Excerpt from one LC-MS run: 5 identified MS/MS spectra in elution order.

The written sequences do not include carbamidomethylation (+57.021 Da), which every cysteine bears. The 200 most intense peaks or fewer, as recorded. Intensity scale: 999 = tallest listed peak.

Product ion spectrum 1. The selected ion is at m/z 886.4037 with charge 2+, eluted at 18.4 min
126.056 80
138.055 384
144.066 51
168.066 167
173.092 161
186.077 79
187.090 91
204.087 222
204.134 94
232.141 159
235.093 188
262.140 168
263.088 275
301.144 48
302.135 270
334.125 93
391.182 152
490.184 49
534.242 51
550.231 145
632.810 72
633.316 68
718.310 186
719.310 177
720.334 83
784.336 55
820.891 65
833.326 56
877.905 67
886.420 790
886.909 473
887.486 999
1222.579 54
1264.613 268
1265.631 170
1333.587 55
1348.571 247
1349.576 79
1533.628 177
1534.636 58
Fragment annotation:
y2 +GK 204.134
y5 +ACD 550.231
y7 +PH 784.336
y11 1264.613
y11(2+) 632.810
y15(2+) 820.891
b2 +MM 263.088
b3 +A 334.125
b11 1222.579
y3-H2O 301.144
y3-NH3 302.135
b5-H2O 490.184
b13-H2O(2+) 718.310
a2 235.093
prec-NH3(2+) 877.905
y11(2+)+i 633.316
Peptide call: MMASSPINRPHACDGK
Posterior probability: 90%
Could also be: none close
Intensity explained: 28%
From protein: Peptidase M1 membrane alanine aminopeptidase domain-containing protein (MXAN_3159, Q1D7L1)
Neutral mass: 1770.793 Da

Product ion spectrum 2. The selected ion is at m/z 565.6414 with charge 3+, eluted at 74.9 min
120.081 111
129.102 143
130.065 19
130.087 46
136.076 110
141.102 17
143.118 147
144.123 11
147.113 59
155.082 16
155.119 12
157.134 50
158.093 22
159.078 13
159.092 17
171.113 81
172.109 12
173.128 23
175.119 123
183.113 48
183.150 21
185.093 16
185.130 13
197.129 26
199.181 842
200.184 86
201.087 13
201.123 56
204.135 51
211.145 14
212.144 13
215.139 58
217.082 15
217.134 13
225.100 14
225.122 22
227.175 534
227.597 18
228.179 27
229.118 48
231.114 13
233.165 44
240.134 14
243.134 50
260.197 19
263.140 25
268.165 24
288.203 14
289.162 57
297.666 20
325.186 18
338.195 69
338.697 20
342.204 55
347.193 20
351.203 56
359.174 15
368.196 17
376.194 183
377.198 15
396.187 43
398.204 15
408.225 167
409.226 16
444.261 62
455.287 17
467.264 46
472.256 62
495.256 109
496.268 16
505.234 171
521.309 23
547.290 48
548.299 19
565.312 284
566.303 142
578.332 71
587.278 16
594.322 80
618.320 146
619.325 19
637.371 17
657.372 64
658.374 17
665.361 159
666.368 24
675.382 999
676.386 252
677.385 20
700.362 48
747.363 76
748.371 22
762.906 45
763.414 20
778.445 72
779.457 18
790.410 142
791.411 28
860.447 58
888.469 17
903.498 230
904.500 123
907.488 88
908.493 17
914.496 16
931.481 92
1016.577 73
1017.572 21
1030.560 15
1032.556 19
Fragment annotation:
y1 +R 175.119
y3 +GG 289.162
y4 +S 376.194
y5 +E 505.234
y6 +L 618.320
y7 +E 747.363
y8 +L 860.447
y9 +A 931.481
y10 +V 1030.560
y15(2+) 762.906
b2 +GL 171.113
b3 +P 268.165
b7 665.361
y1-NH3 158.093
a2 143.118
a7 637.371
PPSN internal 396.187
PSNV internal 398.204
PPSNV internal 495.256
PPSNVV internal 594.322
a2+i 144.123
y4+i 377.198
y6+i 619.325
b7+i 666.368
y7+i 748.371
y15(2+)+i 763.414
Peptide call: GLPPSNVVALELESGGR
Posterior probability: 99%
Could also be: none close
Intensity explained: 22%
From protein: Phosphoglucomutase/phosphomannomutase (MXAN_5717, Q1D0G8)
Neutral mass: 1693.902 Da

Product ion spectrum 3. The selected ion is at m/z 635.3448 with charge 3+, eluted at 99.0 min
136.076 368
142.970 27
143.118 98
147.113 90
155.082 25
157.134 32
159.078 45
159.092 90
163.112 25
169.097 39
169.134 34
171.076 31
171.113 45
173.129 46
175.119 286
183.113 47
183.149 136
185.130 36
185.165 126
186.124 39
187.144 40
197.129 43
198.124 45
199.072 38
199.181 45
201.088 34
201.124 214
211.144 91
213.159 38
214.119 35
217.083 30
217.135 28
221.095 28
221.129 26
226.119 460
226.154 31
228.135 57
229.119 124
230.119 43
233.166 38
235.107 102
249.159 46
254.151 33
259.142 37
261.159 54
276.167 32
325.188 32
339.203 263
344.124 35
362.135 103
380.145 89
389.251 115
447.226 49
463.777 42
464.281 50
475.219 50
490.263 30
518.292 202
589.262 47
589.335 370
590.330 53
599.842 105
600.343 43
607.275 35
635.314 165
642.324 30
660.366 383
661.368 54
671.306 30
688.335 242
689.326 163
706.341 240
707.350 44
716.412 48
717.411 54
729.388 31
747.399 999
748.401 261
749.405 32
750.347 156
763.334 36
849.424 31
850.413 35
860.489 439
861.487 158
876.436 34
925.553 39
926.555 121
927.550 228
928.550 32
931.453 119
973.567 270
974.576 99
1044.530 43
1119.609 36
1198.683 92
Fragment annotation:
y1 +R 175.119
y2 +T 276.167
y3 +I 389.251
y4 +E 518.292
y5 +A 589.335
y6 +A 660.366
y7 +S 747.399
y8 +L 860.489
y9 +L 973.567
y11 +PQ 1198.683
y11(2+) 599.842
b2 +ES 217.083
b3 +Y 380.145
b5 +LN 607.275
b6 +V 706.341
b8 +PQ 931.453
b9 +L 1044.530
y2-NH3 259.142
y3-H2O(2+) 186.124
y7-H2O 729.388
b2-H2O 199.072
b3-H2O 362.135
b4-H2O 475.219
b5-H2O 589.262
b6-H2O 688.335
SA internal 159.078
VP-CO internal 169.134
LS-CO internal 173.129
LS-H2O internal 183.113
VP internal 197.129
PQ-CO internal 198.124
AE internal 201.088
LS internal 201.124
NV internal 214.119
PQ internal 226.119
LN internal 228.135
VPQ internal 325.188
PQL internal 339.203
YLNV internal 490.263
imm(Y) 136.076
y11(2+)+i 600.343
y6+i 661.368
b6+i 707.350
y7+i 748.401
y7+2i 749.405
y8+i 861.487
y9+i 974.576
Peptide call: ESYLNVPQLLSAAEITR
Posterior probability: 99%
Could also be: none close
Intensity explained: 69%
Neutral mass: 1903.013 Da

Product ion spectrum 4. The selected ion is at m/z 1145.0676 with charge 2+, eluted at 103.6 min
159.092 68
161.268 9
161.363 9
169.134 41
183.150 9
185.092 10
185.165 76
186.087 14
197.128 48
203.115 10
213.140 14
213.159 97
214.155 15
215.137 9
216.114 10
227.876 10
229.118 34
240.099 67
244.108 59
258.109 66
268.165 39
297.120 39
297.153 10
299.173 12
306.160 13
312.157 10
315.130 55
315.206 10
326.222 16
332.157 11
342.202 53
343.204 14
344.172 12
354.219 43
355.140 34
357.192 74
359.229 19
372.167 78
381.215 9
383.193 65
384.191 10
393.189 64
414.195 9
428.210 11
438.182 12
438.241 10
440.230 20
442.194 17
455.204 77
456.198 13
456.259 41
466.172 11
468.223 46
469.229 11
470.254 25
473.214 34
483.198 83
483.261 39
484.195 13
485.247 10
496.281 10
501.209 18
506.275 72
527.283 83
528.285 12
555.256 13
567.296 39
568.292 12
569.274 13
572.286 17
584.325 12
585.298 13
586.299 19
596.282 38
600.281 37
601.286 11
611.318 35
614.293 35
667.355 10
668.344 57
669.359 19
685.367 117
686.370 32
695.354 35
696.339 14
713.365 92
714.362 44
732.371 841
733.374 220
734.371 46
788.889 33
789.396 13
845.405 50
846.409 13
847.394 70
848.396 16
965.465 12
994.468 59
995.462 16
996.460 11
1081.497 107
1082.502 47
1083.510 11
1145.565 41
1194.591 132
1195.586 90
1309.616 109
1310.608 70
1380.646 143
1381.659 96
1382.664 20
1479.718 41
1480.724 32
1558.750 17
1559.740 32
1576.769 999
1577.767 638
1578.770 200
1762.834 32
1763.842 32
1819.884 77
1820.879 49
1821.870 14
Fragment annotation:
y2 +MR 306.160
y3 +S 393.189
y4 +L 506.275
y6 +PE 732.371
y7 +D 847.394
y8 +F 994.468
y9 +S 1081.497
y10 +L 1194.591
y11 +D 1309.616
y12 +A 1380.646
y13 +V 1479.718
y14 +P 1576.769
y14(2+) 788.889
y15 +W 1762.834
y16 +G 1819.884
b2 +LV 213.159
b3 +E 342.202
b5 +QG 527.283
b6 +W 713.365
y14-H2O 1558.750
y14-NH3 1559.740
y17-H2O(2+) 965.465
b6-H2O 695.354
b6-NH3 696.339
a2 185.165
a6 685.367
PV-CO internal 169.134
QG internal 186.087
PV internal 197.128
GW-CO internal 216.114
VE internal 229.118
EQ-H2O internal 240.099
GW internal 244.108
EQ internal 258.109
PVA internal 268.165
EQG-H2O internal 297.120
EQG internal 315.130
QGW internal 372.167
PVAD internal 383.193
VEQG internal 414.195
GWPV internal 440.230
EQGW internal 501.209
imm(W) 159.092
b3+i 343.204
b5+i 528.285
a6+i 686.370
b6+i 714.362
y6+i 733.374
y6+2i 734.371
y14(2+)+i 789.396
y7+i 848.396
y9+i 1082.502
y9+2i 1083.510
y10+i 1195.586
y11+i 1310.608
y12+i 1381.659
y12+2i 1382.664
y13+i 1480.724
y14+i 1577.767
y14+2i 1578.770
y15+i 1763.842
y16+i 1820.879
y16+2i 1821.870
Peptide call: LVEQGWPVADLSFDPELSMR
Posterior probability: 99%
Could also be: none close
Intensity explained: 81%
From protein: HAD superfamily (Subfamily IG) hydrolase, 5'-nucleotidase (MXAN_7091, Q1CWL9)
Neutral mass: 2288.121 Da

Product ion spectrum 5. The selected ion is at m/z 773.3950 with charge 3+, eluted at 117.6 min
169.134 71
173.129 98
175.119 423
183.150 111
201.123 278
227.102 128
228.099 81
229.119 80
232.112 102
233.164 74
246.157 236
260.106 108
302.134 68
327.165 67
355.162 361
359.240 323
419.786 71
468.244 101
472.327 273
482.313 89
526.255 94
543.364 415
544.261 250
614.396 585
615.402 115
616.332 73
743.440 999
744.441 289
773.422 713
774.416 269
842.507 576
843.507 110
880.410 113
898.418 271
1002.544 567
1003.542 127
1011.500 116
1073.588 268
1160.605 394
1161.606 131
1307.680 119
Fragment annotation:
y1 +R 175.119
y2 +A 246.157
y3 +L 359.240
y4 +L 472.327
y5 +A 543.364
y6 +A 614.396
y7 +E 743.440
y8 +V 842.507
y9 +C 1002.544
y10 +A 1073.588
y11 +S 1160.605
y12 +F 1307.680
b2 +LS 201.123
b5 +VDE 544.261
b8 +PEQ 898.418
b9 +L 1011.500
b5-H2O 526.255
b8-H2O 880.410
a2 173.129
EP internal 227.102
VE internal 229.119
CV-CO internal 232.112
CV internal 260.106
SVD internal 302.134
PEQ internal 355.162
PEQL internal 468.244
y6+i 615.402
y7+i 744.441
y8+i 843.507
y9+i 1003.542
y11+i 1161.606
Peptide call: LSVDEPEQLFSACVEAALLAR
Posterior probability: 99%
Could also be: none close
Intensity explained: 83%
From protein: D-alanyl-D-alanine carboxypeptidase/D-alanyl-D-alanine-endopeptidase (MXAN_3130, Q1D7P0)
Neutral mass: 2317.163 Da

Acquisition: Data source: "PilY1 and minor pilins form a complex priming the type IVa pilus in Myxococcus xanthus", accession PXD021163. Biological source: Myxococcus xanthus DK 1622. Sample conditions: strain: DK1622 derivative. Proteins were cut into peptides with trypsin. Acquired on Q Exactive.